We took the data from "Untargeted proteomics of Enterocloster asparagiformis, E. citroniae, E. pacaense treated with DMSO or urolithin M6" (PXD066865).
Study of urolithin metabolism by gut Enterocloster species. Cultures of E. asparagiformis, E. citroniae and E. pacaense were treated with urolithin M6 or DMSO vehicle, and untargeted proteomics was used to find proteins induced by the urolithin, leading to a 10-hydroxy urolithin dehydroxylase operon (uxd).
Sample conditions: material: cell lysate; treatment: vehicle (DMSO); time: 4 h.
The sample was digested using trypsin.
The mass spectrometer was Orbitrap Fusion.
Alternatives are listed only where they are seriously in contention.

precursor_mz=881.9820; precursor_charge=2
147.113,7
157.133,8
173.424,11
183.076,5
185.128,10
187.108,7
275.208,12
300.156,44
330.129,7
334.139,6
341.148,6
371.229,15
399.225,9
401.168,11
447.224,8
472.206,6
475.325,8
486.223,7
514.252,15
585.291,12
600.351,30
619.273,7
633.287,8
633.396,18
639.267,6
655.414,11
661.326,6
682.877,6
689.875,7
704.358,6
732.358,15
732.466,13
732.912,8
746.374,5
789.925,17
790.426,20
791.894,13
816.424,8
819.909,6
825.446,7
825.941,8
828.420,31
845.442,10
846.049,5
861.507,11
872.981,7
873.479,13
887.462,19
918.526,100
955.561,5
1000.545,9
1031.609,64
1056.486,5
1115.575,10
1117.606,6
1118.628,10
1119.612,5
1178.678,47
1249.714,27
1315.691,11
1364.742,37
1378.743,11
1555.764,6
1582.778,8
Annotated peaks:
| m/z | ion |
|---|---|
| 147.113 | y1+ |
| 157.133 | a2+ |
| 185.128 | b2+ |
| 275.208 | y2+ |
| 300.156 | b3+ |
| 330.129 | int. DVD |
| 334.139 | int. DAF |
| 371.229 | a4+ |
| 399.225 | b4+ |
| 401.168 | int. ADVD |
| 447.224 | int. DAFL |
| 475.325 | y4+ |
| 514.252 | b5+ |
| 585.291 | b6+ |
| 633.396 | y6+ |
| 682.877 | y13++ |
| 704.358 | a7+ |
| 732.358 | b7+ |
| 732.466 | y7+ |
| 789.925 | y15++ |
| 790.426 | y15++ iso1 |
| 825.446 | y16++ |
| 825.941 | y16++ iso1 |
| 845.442 | b8+ |
| 861.507 | y8+ |
| 872.981 | precursor-H2O++ |
| 873.479 | precursor-NH3++ |
| 918.526 | y9+ |
| 1031.609 | y10+ |
| 1178.678 | y11+ |
| 1249.714 | y12+ |
| 1364.742 | y13+ |
Possible identities:
1) LADVDAFLGEVGTTVKK	99%
Elemental formula: C79H131N19O26
Mass error: -1.0 ppm
Bonds covered: 14 of 16
Organism: Enterocloster citroniae